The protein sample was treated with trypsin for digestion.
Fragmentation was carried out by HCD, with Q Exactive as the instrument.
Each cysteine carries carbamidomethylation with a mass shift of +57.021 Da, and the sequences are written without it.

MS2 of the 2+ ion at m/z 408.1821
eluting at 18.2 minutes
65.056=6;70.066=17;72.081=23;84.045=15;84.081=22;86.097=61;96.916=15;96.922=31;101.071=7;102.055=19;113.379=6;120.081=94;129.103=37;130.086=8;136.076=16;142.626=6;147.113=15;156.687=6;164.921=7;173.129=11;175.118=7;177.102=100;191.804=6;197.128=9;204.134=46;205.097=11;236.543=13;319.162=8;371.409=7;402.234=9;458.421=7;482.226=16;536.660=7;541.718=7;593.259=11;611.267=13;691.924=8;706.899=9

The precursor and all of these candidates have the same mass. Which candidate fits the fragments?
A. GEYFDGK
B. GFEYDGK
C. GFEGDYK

Candidate B.

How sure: very high, 99%
Fragment annotation:
mz,ion
147.11,y1
204.13,y2
319.16,y3
482.23,y4
611.27,y5
205.10,b2
129.10,y1-H2O
130.09,y1-NH3
593.26,y5-H2O
177.10,a2
84.05,E-H2O immonium
84.08,K-NH3 immonium
102.06,E immonium
120.08,F immonium
136.08,Y immonium